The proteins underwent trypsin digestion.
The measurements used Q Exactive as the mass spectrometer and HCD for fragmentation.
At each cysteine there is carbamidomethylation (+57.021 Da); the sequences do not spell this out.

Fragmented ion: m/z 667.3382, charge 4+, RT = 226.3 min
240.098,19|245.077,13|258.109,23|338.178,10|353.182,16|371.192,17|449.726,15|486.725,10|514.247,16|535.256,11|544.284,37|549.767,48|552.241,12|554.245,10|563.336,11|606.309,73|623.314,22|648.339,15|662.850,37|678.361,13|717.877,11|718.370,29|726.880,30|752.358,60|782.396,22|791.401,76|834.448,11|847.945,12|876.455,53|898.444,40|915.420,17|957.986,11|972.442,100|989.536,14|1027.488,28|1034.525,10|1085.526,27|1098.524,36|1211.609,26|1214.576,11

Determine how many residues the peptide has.
Number of residues: 23.

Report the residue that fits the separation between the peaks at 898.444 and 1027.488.
Spacing 129.044 -> glutamate (E), residue mass 129.043.

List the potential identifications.
TVHN(+0.98)GIEYGIEQILAEGYDLM(+15.99)KR (high, 90%)

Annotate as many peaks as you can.
240.098 is int EQ-18; 258.109 is int EQ; 353.182 is int IEQ-18; 371.192 is int IEQ; 449.726 is y7^2+; 486.725 is b9^2+; 514.247 is y8^2+; 549.767 is y9^2+; 563.336 is y4; 606.309 is y10^2+; 623.314 is b6; 662.850 is y11^2+; 678.361 is y5; 717.877 is y12-18^2+; 718.370 is y12-17^2+; 726.880 is y12^2+; 752.358 is b7; 782.396 is y13-18^2+; 791.401 is y13^2+; 834.448 is y7-64; 847.945 is y14^2+; 876.455 is y15^2+; 898.444 is y7; 915.420 is b8; 957.986 is y16^2+; 972.442 is b9; 1027.488 is y8; 1034.525 is y9-64; 1085.526 is b10; 1098.524 is y9; 1211.609 is y10; 1214.576 is b11